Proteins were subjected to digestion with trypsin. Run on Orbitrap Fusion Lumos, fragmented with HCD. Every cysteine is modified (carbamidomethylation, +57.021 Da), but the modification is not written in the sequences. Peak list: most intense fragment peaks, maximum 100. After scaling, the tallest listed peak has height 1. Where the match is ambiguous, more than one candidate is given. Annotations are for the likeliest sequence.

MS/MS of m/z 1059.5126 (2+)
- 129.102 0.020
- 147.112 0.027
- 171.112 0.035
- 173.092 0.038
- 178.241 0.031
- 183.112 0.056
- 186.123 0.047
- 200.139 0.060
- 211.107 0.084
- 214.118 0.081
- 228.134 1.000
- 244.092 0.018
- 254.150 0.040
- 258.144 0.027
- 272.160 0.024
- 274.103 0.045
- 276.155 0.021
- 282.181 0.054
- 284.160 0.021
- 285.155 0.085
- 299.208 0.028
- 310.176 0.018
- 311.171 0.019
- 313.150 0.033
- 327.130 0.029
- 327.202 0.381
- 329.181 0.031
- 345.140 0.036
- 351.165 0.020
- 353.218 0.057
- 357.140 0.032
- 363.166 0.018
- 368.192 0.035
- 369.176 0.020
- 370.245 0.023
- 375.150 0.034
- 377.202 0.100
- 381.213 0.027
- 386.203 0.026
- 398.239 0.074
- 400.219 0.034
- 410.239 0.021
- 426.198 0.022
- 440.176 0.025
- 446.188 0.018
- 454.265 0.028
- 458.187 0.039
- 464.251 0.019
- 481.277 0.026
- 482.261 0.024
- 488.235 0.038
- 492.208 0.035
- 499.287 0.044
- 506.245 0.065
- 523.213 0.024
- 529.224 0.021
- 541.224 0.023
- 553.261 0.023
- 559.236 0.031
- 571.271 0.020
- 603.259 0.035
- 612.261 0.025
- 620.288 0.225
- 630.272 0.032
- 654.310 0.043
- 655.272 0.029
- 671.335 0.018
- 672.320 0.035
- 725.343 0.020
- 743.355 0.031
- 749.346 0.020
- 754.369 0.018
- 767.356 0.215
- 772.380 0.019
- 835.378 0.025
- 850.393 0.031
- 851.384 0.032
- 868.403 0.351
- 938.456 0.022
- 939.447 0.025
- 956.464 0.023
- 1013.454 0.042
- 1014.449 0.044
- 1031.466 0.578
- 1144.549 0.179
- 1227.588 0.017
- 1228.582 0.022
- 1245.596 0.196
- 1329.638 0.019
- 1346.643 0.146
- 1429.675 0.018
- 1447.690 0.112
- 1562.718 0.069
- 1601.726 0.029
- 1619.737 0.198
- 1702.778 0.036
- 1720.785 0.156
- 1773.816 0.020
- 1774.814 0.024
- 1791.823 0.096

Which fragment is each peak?
147.112 -> y(1)+ +K, 276.155 -> y(2)+ +E, 377.202 -> y(3)+ +T, 506.245 -> y(4)+ +E, 620.288 -> y(5)+ +N, 767.356 -> y(6)+ +F, 868.403 -> y(7)+ +T, 1031.466 -> y(8)+ +Y, 1144.549 -> y(9)+ +I, 1245.596 -> y(10)+ +T, 1346.643 -> y(11)+ +T, 1447.690 -> y(12)+ +T, 1562.718 -> y(13)+ +D, 1619.737 -> y(14)+ +G, 1720.785 -> y(15)+ +T, 1791.823 -> y(16)+ +A, 228.134 -> b(2)+ +LN, 327.202 -> b(3)+ +V, 398.239 -> b(4)+ +A, 499.287 -> b(5)+ +T, 671.335 -> b(7)+ +GD, 772.380 -> b(8)+ +T, 129.102 -> y(1)-H2O+, 258.144 -> y(2)-H2O+, 488.235 -> y(4)-H2O+, 603.259 -> y(5)-NH3+, 749.346 -> y(6)-H2O+, 850.393 -> y(7)-H2O+, 851.384 -> y(7)-NH3+, 1013.454 -> y(8)-H2O+, 1227.588 -> y(10)-H2O+, 1429.675 -> y(12)-H2O+, 1601.726 -> y(14)-H2O+, 1702.778 -> y(15)-H2O+, 1773.816 -> y(16)-H2O+, 211.107 -> b(2)-NH3+, 310.176 -> b(3)-NH3+, 381.213 -> b(4)-NH3+, 481.277 -> b(5)-H2O+, 482.261 -> b(5)-NH3+, 654.310 -> b(7)-NH3+, 754.369 -> b(8)-H2O+, 956.464 -> b(10)-H2O+, 200.139 -> a(2)+, 299.208 -> a(3)+, 370.245 -> a(4)+, 171.112 -> int VA, 173.092 -> int AT, 186.123 -> int NV-CO, 214.118 -> int NV, 244.092 -> int NE, 254.150 -> int VAT-H2O, 272.160 -> int VAT, 274.103 -> int TGD, 285.155 -> int NVA, 327.130 -> int NET-H2O, 329.181 -> int VATG, 345.140 -> int NET, 363.166 -> int TFN, 375.150 -> int TGDT, 386.203 -> int NVAT, 492.208 -> int TFNE, 1014.449 -> y(8)-H2O+ iso1, 1228.582 -> y(10)-H2O+ iso1, 1774.814 -> y(16)-H2O+ iso1

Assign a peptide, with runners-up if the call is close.
LNVATGDTTTIYTFNETEK
Confidence in the match: 0.99

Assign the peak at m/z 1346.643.
At m/z 1346.643 the ion is y(11)+, which denotes the last 11 residues (TTIYTFNETEK), charge 1+.

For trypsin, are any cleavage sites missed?
None.